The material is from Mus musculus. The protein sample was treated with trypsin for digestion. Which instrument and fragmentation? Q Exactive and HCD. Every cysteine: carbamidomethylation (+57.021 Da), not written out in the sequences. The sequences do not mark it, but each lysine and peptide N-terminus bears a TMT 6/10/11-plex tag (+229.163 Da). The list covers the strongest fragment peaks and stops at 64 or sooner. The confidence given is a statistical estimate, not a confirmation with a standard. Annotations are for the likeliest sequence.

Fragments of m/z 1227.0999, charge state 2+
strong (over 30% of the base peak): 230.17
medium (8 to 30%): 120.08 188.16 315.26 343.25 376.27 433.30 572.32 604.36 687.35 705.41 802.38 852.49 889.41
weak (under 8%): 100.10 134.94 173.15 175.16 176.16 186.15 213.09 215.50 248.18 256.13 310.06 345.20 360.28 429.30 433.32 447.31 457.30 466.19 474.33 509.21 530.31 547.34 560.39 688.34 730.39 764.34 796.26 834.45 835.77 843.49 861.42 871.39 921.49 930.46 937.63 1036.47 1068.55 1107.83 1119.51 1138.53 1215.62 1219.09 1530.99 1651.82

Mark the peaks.
immonium F 120.08
tag ion 230.17
a1 315.26
b1 343.25
y1 376.27
a2 429.30
y2 433.30
b2 457.30
y3-17 530.31
y3 547.34
b3 572.32
y4 604.36
b4 687.35
y5 705.41
b5 802.38
y6 834.45
a6 861.42
b6-18 871.39
b6 889.41
y7 921.49
b7 1036.47
y8 1068.55
b8-18 1119.51
y9 1215.62
y13 1651.82

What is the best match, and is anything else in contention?
INDDDSFTTFFSETGNGK (very high)

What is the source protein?
Tubulin alpha-8 chain (Tuba8, Q9JJZ2), residues 43 to 60.

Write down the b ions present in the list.
b1, b2, b3, b4, b5, b6 and b7.

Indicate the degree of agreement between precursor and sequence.
The m/z calculates to 1227.0973, so the error is +2.1 ppm.